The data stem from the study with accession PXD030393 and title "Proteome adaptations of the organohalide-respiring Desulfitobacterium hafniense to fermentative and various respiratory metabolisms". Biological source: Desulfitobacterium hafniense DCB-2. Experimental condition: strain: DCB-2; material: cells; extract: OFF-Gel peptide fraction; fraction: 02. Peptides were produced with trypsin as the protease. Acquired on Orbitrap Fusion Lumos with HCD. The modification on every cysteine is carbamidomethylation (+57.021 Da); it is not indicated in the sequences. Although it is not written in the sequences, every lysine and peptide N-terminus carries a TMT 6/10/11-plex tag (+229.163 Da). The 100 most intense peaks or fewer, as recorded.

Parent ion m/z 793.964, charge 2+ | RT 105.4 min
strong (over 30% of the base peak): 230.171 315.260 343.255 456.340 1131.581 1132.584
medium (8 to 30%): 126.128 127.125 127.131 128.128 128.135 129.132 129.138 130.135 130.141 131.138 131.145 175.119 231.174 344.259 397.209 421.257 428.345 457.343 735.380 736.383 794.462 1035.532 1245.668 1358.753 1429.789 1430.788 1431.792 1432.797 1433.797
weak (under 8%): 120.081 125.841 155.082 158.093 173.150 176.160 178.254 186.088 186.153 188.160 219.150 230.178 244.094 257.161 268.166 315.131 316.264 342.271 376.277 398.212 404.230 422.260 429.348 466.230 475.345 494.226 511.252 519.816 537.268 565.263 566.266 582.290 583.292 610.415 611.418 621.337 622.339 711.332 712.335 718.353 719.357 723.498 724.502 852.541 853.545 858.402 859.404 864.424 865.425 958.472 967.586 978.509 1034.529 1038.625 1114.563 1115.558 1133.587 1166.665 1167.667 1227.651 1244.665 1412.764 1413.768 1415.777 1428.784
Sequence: LIPGLENAEFVR
ID confidence: 99%
Modifications: only the fixed ones
Monoisotopic mass: 1585.9031 Da
Share of listed intensity explained: 61%
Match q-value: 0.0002
Protein match: Methylenetetrahydrofolate--tRNA-(uracil-5-)-methyltransferase TrmFO (trmFO, Q24UF0)
Species: Desulfitobacterium hafniense
Order not shown by the fragments: A8-E9, F10-V11
What each peak is: immonium F = 120.081; reporter ion = 126.128; reporter ion = 127.125; reporter ion = 127.131; reporter ion = 128.128; reporter ion = 128.135; reporter ion = 129.132; reporter ion = 129.138; reporter ion = 130.135; reporter ion = 130.141; reporter ion = 131.138; reporter ion = 131.145; y1-NH3 = 158.093; y1 = 175.119; tag ion = 230.171; tag ion M+1 = 231.174; y2-NH3 = 257.161; int(IPG) = 268.166; int(ENA) = 315.131; a1 = 315.260; a1 M+1 = 316.264; b1 = 343.255; b1 M+1 = 344.259; int(PGLE) = 397.209; int(PGLE) M+1 = 398.212; y3-NH3 = 404.230; y3 = 421.257; y3 M+1 = 422.260; a2 = 428.345; a2 M+1 = 429.348; b2 = 456.340; b2 M+1 = 457.343; int(PGLEN) = 511.252; int(PGLENA) = 582.290; int(PGLENA) M+1 = 583.292; b4 = 610.415; b4 M+1 = 611.418; y5 = 621.337; y5 M+1 = 622.339; y6-NH3 = 718.353; y6-NH3 M+1 = 719.357; b5 = 723.498; b5 M+1 = 724.502; y6 = 735.380; b6 = 852.541; y7 = 864.424; y7 M+1 = 865.425; y9 = 1034.529; y10-NH3 = 1114.563; y10 = 1131.581; b9 = 1166.665; y11-NH3 = 1227.651; y11 = 1244.665